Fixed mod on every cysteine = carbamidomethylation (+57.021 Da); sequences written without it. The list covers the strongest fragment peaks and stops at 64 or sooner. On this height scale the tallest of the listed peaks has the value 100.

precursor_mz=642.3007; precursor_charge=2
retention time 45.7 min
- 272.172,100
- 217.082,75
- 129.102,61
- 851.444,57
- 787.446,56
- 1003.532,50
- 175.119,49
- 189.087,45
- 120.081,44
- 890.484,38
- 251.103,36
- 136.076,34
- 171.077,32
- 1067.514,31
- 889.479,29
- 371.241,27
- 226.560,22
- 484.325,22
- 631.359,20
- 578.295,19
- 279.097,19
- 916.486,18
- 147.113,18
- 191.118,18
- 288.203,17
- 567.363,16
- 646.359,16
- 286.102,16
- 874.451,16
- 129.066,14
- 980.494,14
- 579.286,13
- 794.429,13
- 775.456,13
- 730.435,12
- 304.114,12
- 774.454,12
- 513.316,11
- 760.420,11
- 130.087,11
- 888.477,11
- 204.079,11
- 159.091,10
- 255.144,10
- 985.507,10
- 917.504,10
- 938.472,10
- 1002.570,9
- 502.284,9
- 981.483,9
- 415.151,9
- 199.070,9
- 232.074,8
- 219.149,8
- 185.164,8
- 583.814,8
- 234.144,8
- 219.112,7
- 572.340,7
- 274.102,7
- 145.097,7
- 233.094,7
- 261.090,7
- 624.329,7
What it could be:
#1 TDSEGYM(+15.99)LVPR: 99%
PTMs: oxidation on M7 | Elemental formula: C54H86N14O20S | Theoretical neutral mass: 1282.5864 Da | Cleavages seen: 9 of 10 | Protein's organism: Fervidobacterium pennivorans | Precursor neutral mass: 1282.587 Da
Annotation: [(272.172, "y2+"), (217.082, "b2+"), (851.444, "y7+"), (787.446, "y7-CH4SO+"), (175.119, "y1+"), (189.087, "a2+"), (136.076, "imm. Y"), (1067.514, "y9+"), (371.241, "y3+"), (484.325, "y4+"), (631.359, "y5+"), (916.486, "y8-CH4SO+"), (567.363, "y5-CH4SO+"), (286.102, "b3-H2O+"), (980.494, "y8+"), (794.429, "y6+"), (304.114, "b3+"), (255.144, "y2-NH3+"), (199.070, "b2-H2O+"), (274.102, "int SEG")]

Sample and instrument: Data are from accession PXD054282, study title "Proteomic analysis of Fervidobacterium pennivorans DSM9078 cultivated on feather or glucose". Sample from Fervidobacterium pennivorans DSM 9078. Proteolytic enzyme: trypsin. Measured on Orbitrap Exploris 480.